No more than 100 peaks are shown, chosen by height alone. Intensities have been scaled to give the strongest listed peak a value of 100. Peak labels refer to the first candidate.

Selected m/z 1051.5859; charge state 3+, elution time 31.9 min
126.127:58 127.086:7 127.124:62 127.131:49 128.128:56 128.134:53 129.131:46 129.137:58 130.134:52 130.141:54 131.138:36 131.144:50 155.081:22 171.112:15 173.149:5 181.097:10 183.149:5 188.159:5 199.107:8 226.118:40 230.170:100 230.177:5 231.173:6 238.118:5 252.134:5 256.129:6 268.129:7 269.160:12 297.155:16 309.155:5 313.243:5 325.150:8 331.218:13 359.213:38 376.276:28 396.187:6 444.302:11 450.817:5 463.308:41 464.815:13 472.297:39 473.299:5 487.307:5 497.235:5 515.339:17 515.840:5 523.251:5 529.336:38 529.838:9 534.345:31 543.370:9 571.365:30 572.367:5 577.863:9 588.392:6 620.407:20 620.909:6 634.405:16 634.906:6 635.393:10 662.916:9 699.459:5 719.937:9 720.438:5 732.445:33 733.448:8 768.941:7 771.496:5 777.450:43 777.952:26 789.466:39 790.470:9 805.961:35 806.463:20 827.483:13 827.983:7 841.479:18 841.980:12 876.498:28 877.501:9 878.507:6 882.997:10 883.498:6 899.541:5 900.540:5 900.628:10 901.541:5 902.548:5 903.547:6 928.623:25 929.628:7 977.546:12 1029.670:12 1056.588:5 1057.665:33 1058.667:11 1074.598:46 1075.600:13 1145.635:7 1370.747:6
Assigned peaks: 230.170 = intact tag, 127.124 = reporter, 126.127 = reporter, 129.137 = reporter, 128.128 = reporter, 130.141 = reporter, 128.134 = reporter, 130.134 = reporter, 131.144 = reporter, 127.131 = reporter, 1074.598 = y9, 129.131 = reporter, 777.450 = b10^2, 463.308 = y2, 226.118 = internal-PGA, 789.466 = y6, 472.297 = b2, 359.213 = b1, 529.336 = b5^2, 131.138 = reporter, 805.961 = b11^2, 1057.665 = b5, 732.445 = y5, 534.345 = y3, 571.365 = b3, 376.276 = y1, 876.498 = y7, 777.952 = b10^2 13C, 928.623 = b4, 155.081 = internal-PG, 806.463 = b11^2 13C, 841.479 = b12^2, 297.155 = internal-PGAA, 634.405 = b7^2, 171.112 = internal-LG, 1075.600 = y9 13C, 331.218 = a1, 464.815 = b4^2, 1029.670 = a5, 977.546 = y8, 841.980 = b12^2 13C, 444.302 = a2, 1058.667 = b5 13C, 900.628 = a4, 181.097 = internal-TP-18, 635.393 = y4, 882.997 = b13-18^2, 529.838 = b5^2 13C, 790.470 = y6 13C, 577.863 = b6^2, 543.370 = a3, 877.501 = y7 13C, 719.937 = b9^2, 662.916 = b8^2, 733.448 = y5 13C, 199.107 = internal-TP, 1145.635 = y10, 127.086 = internal-PG-28, 929.628 = b4 13C, 768.941 = b10-17^2, 878.507 = y7 13C2, 1370.747 = y13, 256.129 = internal-TPG, 634.906 = b7^2 13C, 883.498 = b13-18^2 13C, 231.173 = intact tag 13C, 1056.588 = y9-18, 238.118 = internal-TPG-18, 720.438 = b9^2 13C, 699.459 = internal-LVK[TMT6plex]E, 487.307 = internal-K[TMT6plex]E, 572.367 = b3 13C, 473.299 = b2 13C, 497.235 = internal-PLGND
Best match: [TMT6plex]-ELVK[TMT6plex]EPLGNDGATPGAAPTSGPTASK[TMT6plex] [very strong, 99%]
Modified residues: a TMT 6/10/11-plex tag on the N-terminus, a TMT 6/10/11-plex tag on K4 and a TMT 6/10/11-plex tag on K26
Monoisotopic mass: 3151.7333 Da
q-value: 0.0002
Protein: Vacuolar protein sorting-associated protein 11 homolog (Vps11, D3ZTB4)
Location: 16-41
Taxon: Rattus norvegicus
Measured neutral mass: 3151.736 Da
Residues the ladder does not order: P14-A16

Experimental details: Sample organism: Rattus norvegicus. Recorded for this sample: material: whole brain. The proteins underwent trypsin digestion. Instrument used: Orbitrap Fusion. Fragmentation used: HCD.